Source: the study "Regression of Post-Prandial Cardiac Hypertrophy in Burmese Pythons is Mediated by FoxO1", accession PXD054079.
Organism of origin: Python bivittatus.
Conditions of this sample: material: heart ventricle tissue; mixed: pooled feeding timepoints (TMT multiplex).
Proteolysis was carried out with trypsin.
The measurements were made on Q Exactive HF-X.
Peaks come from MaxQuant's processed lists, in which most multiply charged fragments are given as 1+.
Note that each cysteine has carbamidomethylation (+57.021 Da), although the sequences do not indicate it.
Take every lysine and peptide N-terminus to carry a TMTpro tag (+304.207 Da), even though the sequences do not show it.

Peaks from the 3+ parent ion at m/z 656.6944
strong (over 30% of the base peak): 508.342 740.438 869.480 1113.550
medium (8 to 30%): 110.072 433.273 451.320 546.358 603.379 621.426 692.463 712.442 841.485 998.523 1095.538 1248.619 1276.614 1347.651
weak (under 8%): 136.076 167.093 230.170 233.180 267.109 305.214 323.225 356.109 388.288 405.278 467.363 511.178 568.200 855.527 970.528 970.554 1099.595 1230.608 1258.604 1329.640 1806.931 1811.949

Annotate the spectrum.
451.320 = y1+ +K; 508.342 = y2+ +G; 621.426 = y3+ +L; 692.463 = y4+ +A; 855.527 = y5+ +Y; 970.554 = y6+ +D; 1099.595 = y7+ +E; 433.273 = b1+ +Q; 546.358 = b2+ +L; 603.379 = b3+ +G; 740.438 = b4+ +H; 869.480 = b5+ +E; 998.523 = b6+ +E; 1113.550 = b7+ +D; 1276.614 = b8+ +Y; 1347.651 = b9+ +A; 1095.538 = b7-H2O+; 1258.604 = b8-H2O+; 1329.640 = b9-H2O+; 405.278 = a1+; 712.442 = a4+; 841.485 = a5+; 970.528 = a6+; 1248.619 = a8+; 267.109 = int(HE); 511.178 = int(HEED); 110.072 = imm. H; 136.076 = imm. Y; 305.214 = tag ion

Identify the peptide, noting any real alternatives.
QLGHEEDYALGK
Match probability: 99%

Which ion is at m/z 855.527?
It is y5+ at m/z 855.527: the last 5 residues (YALGK), charge 1+.

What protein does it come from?
G protein-coupled receptor kinase (GRK2, A0A9F2WCK8), residues 546 to 557; it is shared, with other genes numbering 1.